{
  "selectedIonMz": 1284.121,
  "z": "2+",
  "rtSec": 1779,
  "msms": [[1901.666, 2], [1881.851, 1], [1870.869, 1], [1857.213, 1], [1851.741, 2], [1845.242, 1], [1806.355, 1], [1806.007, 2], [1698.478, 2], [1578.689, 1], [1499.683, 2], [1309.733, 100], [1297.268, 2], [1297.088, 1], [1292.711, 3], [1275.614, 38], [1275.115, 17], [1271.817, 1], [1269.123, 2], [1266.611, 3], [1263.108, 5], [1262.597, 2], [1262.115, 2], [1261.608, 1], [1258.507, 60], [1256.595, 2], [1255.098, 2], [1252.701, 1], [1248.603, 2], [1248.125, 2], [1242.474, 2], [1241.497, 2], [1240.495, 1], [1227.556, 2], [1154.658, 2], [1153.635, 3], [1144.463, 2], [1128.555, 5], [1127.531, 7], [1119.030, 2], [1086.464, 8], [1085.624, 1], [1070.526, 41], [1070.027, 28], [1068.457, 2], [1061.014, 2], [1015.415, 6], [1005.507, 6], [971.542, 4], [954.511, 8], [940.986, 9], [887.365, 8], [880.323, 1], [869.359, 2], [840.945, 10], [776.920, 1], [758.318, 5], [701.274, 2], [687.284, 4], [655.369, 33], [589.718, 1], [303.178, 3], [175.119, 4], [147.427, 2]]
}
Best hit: LAEDEEAEQAGDGPALPAGSSLRQR
Estimated confidence: 99%
Mods: none; Elemental formula: C105H171N33O42; Precursor neutral mass: 2566.227 Da; Stretches of unproven order: A2-E3, G11-D12, P14-L16, P17-R23
What each peak is: 1309.733 is y13; 1258.507 is b12; 1070.526 is y21(2+) isotope; 1275.614 is precursor-NH3(2+); 655.369 is y13(2+); 1070.027 is y21(2+); 1275.115 is precursor-H2O(2+); 840.945 is y17(2+); 940.986 is y19(2+); 1086.464 is b10; 887.365 is b8; 954.511 is y9-NH3; 1127.531 is y22(2+); 1015.415 is b9; 1005.507 is y20(2+); 758.318 is b7; 971.542 is y9; 687.284 is b6; 175.119 is y1; 303.178 is y2; 1292.711 is y13-NH3; 1119.030 is y22-NH3(2+); 1061.014 is y21-H2O(2+); 1068.457 is b10-H2O; 1227.556 is y24(2+); 869.359 is b8-H2O; 1241.497 is b12-NH3; 1240.495 is b12-H2O; 1252.701 is y12; 1578.689 is b16-H2O; 776.920 is y16(2+)

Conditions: Conditions of this sample: run type: standard. The technique used to fragment the peptides was HCD. These are synthetic peptides, not a digest.